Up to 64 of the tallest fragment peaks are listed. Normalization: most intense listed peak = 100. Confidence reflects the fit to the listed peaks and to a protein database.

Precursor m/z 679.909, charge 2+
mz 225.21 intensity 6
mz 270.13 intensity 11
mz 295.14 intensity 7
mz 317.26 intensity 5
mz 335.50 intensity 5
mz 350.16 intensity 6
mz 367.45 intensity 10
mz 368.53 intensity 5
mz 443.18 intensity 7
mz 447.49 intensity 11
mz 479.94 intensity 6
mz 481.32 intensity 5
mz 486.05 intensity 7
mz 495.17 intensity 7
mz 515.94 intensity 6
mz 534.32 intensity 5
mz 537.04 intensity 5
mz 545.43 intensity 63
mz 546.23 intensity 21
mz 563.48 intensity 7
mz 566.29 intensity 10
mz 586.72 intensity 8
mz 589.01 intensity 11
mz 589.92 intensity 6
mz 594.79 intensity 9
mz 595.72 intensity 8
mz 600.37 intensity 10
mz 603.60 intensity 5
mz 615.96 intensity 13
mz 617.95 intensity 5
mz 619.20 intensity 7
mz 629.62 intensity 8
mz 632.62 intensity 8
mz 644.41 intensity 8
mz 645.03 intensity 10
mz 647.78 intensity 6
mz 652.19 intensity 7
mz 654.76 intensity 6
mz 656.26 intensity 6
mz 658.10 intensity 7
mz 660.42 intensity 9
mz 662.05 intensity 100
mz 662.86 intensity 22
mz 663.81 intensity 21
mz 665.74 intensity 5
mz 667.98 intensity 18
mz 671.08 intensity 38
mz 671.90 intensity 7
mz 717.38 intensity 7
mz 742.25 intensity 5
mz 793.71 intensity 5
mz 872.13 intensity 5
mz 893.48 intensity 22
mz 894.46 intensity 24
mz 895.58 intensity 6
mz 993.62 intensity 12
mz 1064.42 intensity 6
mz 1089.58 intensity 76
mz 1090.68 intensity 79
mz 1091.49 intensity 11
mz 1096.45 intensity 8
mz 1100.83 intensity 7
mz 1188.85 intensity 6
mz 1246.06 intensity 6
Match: IGVPVPLFFELK
Match probability: 0.95
Next best: none
Modifications: none
Calculated mass: 1357.8010 Da
Explained intensity: 29%
Bond coverage: 5 of 11
From protein: methionine--tRNA ligase (KP509_08G035400, A0A8T2UFG6)
Protein's organism: Ceratopteris richardii
Observed mass: 1357.803 Da
Order not fixed by the main ion series: I1-G2, L7-K12
Peak labels: b3 (270.13) | b4 (367.45) | y7^2 (447.49) | y9^2 (545.43) | b6 (563.48) | y10^2 (594.79) | parent-H2O^2 (671.08) | y7 (893.48) | y9 (1089.58) | y10 (1188.85)

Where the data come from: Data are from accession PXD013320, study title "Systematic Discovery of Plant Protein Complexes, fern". Species: Ceratopteris richardii. Digested with trypsin. Spectra were acquired on Orbitrap Fusion. Fragment tolerance: 0.5 m/z.